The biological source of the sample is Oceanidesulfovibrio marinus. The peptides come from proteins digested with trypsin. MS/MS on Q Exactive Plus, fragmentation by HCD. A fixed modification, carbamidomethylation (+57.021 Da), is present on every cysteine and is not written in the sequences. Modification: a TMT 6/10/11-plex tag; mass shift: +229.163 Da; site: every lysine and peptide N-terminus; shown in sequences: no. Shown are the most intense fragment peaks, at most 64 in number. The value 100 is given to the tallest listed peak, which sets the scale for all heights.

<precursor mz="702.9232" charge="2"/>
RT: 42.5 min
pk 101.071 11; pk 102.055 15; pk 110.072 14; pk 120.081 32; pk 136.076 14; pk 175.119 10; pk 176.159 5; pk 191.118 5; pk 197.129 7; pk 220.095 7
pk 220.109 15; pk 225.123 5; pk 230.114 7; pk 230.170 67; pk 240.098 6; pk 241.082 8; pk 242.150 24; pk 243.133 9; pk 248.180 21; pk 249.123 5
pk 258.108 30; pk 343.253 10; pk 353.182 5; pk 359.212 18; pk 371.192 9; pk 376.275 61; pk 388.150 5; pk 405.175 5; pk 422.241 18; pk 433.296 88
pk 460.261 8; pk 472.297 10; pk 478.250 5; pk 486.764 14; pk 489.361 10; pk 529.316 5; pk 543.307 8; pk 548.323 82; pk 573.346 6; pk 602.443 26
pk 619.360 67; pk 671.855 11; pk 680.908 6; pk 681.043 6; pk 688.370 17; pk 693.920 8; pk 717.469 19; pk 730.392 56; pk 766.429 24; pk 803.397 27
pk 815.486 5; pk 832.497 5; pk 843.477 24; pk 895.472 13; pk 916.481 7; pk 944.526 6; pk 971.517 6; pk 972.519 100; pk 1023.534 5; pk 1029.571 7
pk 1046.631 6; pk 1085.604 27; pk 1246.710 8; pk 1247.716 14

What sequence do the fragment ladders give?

From precursor m/z 702.9232 and charge 2+, the neutral mass comes to 1403.832 Da.

y series, C-terminal end first, starting from the mass of water plus a proton (19.018):
y1 376.275: +357.257 = K(+229.16)
y2 489.361: +113.086 = L/I
y3 602.443: +113.082 = L/I
y4 717.469: +115.026 = D
y5 832.497: +115.028 = D
y7 1046.631: +214.134 = possibly L/I + T (order not shown)
Subtract the last y ion from the whole peptide (MH+): 358.21 = E with the terminal +229.16

b-ion series, N-terminus onward, starting at 1.007 (a proton):
b1 359.212: +358.205 = E with the terminal +229.16
b2 460.261: +101.049 = T
b3 573.346: +113.085 = L/I
b4 688.370: +115.024 = D
b5 803.397: +115.027 = D
b6 916.481: +113.084 = L/I
b7 1029.571: +113.090 = L/I
Subtracting water and the last b ion from MH+: 357.26 = K(+229.16)

The assignment is ETLDDLIK, and calculation gives its mass as 1403.828 Da. The masses do not tell L from I, so that choice is not read from the ladders.

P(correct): 0.99
Fragment assignments:
376.275 → y1
489.361 → y2
602.443 → y3
717.469 → y4
832.497 → y5
1046.631 → y7
359.212 → b1
460.261 → b2
573.346 → b3
688.370 → b4
803.397 → b5
916.481 → b6
1029.571 → b7
693.920 → precursor-H2O^2
102.055 → E immonium
230.170 → cleaved tag